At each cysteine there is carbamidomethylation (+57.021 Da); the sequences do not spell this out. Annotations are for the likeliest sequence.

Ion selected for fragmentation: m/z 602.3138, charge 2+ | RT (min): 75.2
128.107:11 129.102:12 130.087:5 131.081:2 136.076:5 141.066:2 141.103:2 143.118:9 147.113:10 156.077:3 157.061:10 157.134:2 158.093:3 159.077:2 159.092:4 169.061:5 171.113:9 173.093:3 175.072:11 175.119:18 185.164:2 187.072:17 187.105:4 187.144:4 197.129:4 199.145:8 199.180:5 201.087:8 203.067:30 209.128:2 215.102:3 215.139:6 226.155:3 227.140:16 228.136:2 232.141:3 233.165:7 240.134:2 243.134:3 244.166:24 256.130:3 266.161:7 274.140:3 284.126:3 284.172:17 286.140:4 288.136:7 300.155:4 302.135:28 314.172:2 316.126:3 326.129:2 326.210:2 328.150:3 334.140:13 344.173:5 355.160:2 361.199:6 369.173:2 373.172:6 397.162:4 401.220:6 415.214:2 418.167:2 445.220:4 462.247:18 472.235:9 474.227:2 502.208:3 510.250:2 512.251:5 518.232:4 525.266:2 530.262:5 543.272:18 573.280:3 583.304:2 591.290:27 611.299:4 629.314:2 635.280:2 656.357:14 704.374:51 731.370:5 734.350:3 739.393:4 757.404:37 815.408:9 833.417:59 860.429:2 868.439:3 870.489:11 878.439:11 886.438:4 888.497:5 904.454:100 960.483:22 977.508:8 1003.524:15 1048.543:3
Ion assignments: 129.102 y_1-H2O, 130.087 y_1-NH3, 147.113 y_1, 159.077 a_2, 169.061 b_2-H2O, 187.072 b_2, 266.161 y_2-H2O, 284.172 y_2, 316.126 b_3-H2O, 334.140 b_3, 415.214 y_3, 472.235 y_4, 530.262 b_5-H2O, 543.272 y_5, 656.357 y_6, 739.393 y_7-H2O, 757.404 y_7, 870.489 y_8
Proposed sequence: EGFITIAGMHK (prob. 99%)
Formula: C54H86N14O15S; Calculated monoisotopic mass: 1202.6118 Da; Precursor error: +1.1 ppm; Explained intensity: 21%; Cleavages seen: 9 of 10; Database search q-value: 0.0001; Protein: Short-chain dehydrogenase/reductase (BmSDR1, D4Q9I1); Position in protein: 27-37

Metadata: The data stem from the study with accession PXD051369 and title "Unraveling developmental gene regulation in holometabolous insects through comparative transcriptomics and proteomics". The sample analysed here came from Bombyx mori. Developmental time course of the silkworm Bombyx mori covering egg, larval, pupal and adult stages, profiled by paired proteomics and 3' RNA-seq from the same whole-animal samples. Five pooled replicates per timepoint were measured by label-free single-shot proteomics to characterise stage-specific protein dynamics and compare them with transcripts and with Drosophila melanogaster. Sample conditions: material: whole animal; time: egg, freshly laid (white); stage: egg. Protein cleavage by trypsin. Fragment spectra were generated by HCD and measured on Orbitrap Exploris 480.